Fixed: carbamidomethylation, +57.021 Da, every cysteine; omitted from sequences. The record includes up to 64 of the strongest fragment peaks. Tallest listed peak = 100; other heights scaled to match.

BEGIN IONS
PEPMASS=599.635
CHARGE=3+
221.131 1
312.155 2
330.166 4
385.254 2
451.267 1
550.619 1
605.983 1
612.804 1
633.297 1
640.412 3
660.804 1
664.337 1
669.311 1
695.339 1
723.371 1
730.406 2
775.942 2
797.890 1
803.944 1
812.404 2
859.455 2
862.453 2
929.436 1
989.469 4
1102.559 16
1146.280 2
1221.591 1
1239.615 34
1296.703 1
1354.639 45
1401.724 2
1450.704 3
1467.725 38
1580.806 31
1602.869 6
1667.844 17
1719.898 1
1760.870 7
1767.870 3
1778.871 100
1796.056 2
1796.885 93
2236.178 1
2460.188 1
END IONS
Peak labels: 312.155 b3-H2O | 330.166 b3 | 385.254 y3 | 669.311 y10-NH3++ | 695.339 b6 | 989.469 y7 | 1102.559 y8 | 1239.615 y9 | 1354.639 y10 | 1450.704 y11-NH3 | 1467.725 y11 | 1580.806 y12 | 1667.844 y13 | 1796.885 precursor
Candidate: ESLLDHLCCQRPIR (99%)
Share of listed intensity explained: 66%
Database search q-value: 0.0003
Protein match: Zinc finger protein 57 (Zfp57, Q8C6P8)
Position in protein: 326-339
Neutral mass: 1795.883 Da
Residues whose order the peaks leave open: C8-R11, P12-R14

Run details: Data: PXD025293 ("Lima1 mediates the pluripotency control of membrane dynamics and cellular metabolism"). Organism(s): Mus musculus. Sample details: treatment: proximity-dependent biotinylation of Lima1 interactors; extract: anti-biotin antibody enrichment of biotinylated peptides. The digesting enzyme was trypsin. The spectra were recorded on timsTOF Pro. Multiply charged fragments may be listed at their singly charged m/z, since the data were charge-deconvoluted.